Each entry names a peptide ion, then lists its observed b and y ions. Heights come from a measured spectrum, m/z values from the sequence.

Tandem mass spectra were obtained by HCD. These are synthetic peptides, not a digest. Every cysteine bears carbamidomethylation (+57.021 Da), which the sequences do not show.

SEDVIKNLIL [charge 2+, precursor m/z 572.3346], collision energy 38
- 132.102, 365 y1
- 217.082, 622 b2
- 245.186, 137 y2
- 332.109, 1000 b3
- 431.177, 645 b4
- 544.261, 292 b5
- 600.408, 71 y5
- 672.356, 87 b6
- 713.492, 34 y6
- 786.399, 801 b7
- 899.483, 354 b8

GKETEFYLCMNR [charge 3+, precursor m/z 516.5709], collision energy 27
- 175.119, 36 y1
- 186.124, 42 b2
- 289.162, 90 y2
- 290.620, 125 y4++
- 315.166, 12 b3
- 346.666, 18 b6++
- 347.162, 126 y5++
- 416.214, 13 b4
- 420.202, 253 y3
- 428.198, 15 b7++
- 428.694, 38 y6++
- 502.228, 10 y7++
- 545.257, 79 b5
- 580.233, 1000 y4
- 692.325, 276 b6
- 693.317, 566 y5
- 855.388, 314 b7
- 856.380, 203 y6
- 968.472, 66 b8

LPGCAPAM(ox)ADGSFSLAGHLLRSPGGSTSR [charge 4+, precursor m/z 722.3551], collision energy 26
- 175.119, 122 y1
- 211.144, 214 b2
- 268.166, 158 b3
- 423.234, 68 y12+++
- 428.196, 133 b4
- 465.920, 83 y14+++
- 499.233, 319 b5
- 503.615, 64 y15+++
- 509.275, 135 y10++
- 532.625, 183 y16+++
- 565.817, 118 y11++
- 581.648, 211 y17+++
- 596.286, 68 b6
- 610.659, 79 y18+++
- 629.666, 275 y19+++
- 634.347, 219 y12++
- 661.326, 180 y7
- 662.858, 856 y13++
- 667.323, 394 b7
- 668.008, 134 y20+++
- 691.687, 138 y21+++
- 698.376, 1000 y14++
- 740.699, 165 y22+++
- 754.918, 451 y15++
- 796.729, 570 y24+++
- 798.434, 881 y16++
- 814.359, 202 b8
- 820.408, 304 y25+++
- 871.968, 429 y17++
- 885.396, 122 b9
- 892.759, 143 y27+++
- 915.484, 160 y18++
- 943.995, 335 y19++
- 1001.509, 235 y20++
- 1037.027, 109 y21++

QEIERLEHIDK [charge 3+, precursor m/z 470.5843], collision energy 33
- 147.113, 1000 y1
- 256.645, 177 y4++
- 258.108, 113 b2
- 262.140, 731 y2
- 375.224, 316 y3
- 385.214, 125 b6++
- 455.759, 327 y7++
- 512.283, 277 y4
- 518.265, 111 b8++
- 520.280, 654 y8++
- 576.822, 696 y9++
- 632.320, 223 b10++
- 641.344, 318 y10++
- 656.336, 97 b5

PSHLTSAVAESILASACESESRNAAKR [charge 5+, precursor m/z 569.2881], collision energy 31
- 175.119, 103 y1
- 185.092, 17 b2
- 268.160, 29 y7+++
- 268.645, 18 b5++
- 303.214, 18 y2
- 312.161, 48 b6++
- 322.151, 31 b3
- 347.680, 69 b7++
- 397.214, 107 b8++
- 401.736, 52 y7++
- 432.732, 122 b9++
- 435.235, 49 b4
- 436.542, 66 y11+++
- 460.221, 47 y12+++
- 466.257, 20 y8++
- 489.232, 101 y13+++
- 497.254, 169 b10++
- 509.773, 138 y9++
- 512.911, 65 y14+++
- 536.283, 40 b5
- 540.770, 243 b11++
- 550.606, 104 y15+++
- 559.331, 19 y5
- 574.294, 185 y10++
- 588.300, 133 y16+++
- 597.312, 56 b12++
- 623.315, 55 b6
- 653.854, 37 b13++
- 654.310, 517 y11++
- 689.828, 310 y12++
- 694.352, 242 b7
- 733.344, 958 y13++
- 768.863, 1000 y14++
- 793.420, 215 b8
- 825.405, 570 y15++
- 864.457, 101 b9
- 881.947, 25 y16++
- 925.463, 70 y17++
- 993.500, 37 b10
- 1025.503, 19 y19++
- 1080.532, 48 b11

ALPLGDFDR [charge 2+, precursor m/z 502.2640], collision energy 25
- 175.119, 9 y1
- 185.128, 42 b2
- 282.181, 11 b3
- 290.146, 1 y2
- 361.677, 1 y6++
- 395.265, 3 b4
- 410.203, 1000 y7++
- 437.214, 12 y3
- 452.287, 1 b5
- 466.745, 8 y8++
- 552.241, 6 y4
- 609.263, 107 y5
- 722.347, 37 y6
- 819.400, 118 y7

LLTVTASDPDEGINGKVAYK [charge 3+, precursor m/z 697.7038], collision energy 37
- 147.113, 323 y1
- 227.175, 1000 b2
- 310.176, 381 y2
- 328.223, 389 b3
- 381.213, 378 y3
- 390.224, 19 y7++
- 427.292, 7 b4
- 446.766, 9 y8++
- 475.277, 28 y9++
- 480.282, 225 y4
- 528.339, 11 b5
- 539.798, 84 y10++
- 597.312, 53 y11++
- 608.377, 55 y5
- 645.838, 737 y12++
- 665.398, 208 y6
- 703.352, 68 y13++
- 746.868, 89 y14++
- 779.441, 385 y7
- 782.386, 39 y15++
- 832.910, 55 y16++
- 882.444, 28 y17++
- 932.968, 8 y18++
- 949.547, 264 y9
- 1078.589, 155 y10
- 1193.616, 115 y11
- 1290.669, 451 y12
- 1405.696, 45 y13
- 1492.728, 58 y14
- 1563.765, 18 y15
- 1664.813, 20 y16

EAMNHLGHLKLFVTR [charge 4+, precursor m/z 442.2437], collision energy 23
- 175.119, 140 y1
- 201.087, 65 b2
- 276.167, 334 y2
- 338.547, 132 y8+++
- 357.554, 173 y9+++
- 375.235, 467 y3
- 395.249, 161 y10+++
- 438.787, 142 y7++
- 440.935, 508 y11+++
- 478.949, 1000 y12+++
- 507.316, 193 y8++
- 522.303, 210 y4
- 522.629, 985 y13+++
- 531.285, 85 b14+++
- 535.827, 171 y9++
- 546.308, 364 y14+++
- 717.920, 78 y12++

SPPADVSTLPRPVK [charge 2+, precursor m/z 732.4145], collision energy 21
- 147.113, 55 y1
- 185.092, 390 b2
- 282.145, 70 b3
- 343.234, 61 y3
- 353.182, 111 b4
- 468.209, 376 b5
- 567.277, 306 b6
- 596.388, 557 y5
- 640.372, 1000 y12++
- 654.309, 124 b7
- 659.362, 174 b13++
- 688.898, 472 y13++
- 709.472, 161 y6
- 755.357, 58 b8
- 810.520, 109 y7
- 868.441, 334 b9
- 897.552, 485 y8
- 996.620, 336 y9
- 1111.647, 159 y10
- 1121.595, 52 b11
- 1182.684, 71 y11
- 1279.737, 654 y12
- 1317.716, 57 b13

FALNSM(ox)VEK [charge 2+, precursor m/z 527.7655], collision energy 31
- 147.113, 116 y1
- 219.113, 890 b2
- 276.155, 63 y2
- 332.197, 69 b3
- 362.171, 10 y6++
- 375.224, 83 y3
- 418.713, 84 y7++
- 446.240, 24 b4
- 454.231, 15 y8++
- 522.259, 60 y4
- 533.272, 11 b5
- 609.291, 335 y5
- 723.334, 727 y6
- 779.376, 10 b7
- 836.418, 1000 y7
- 907.455, 412 y8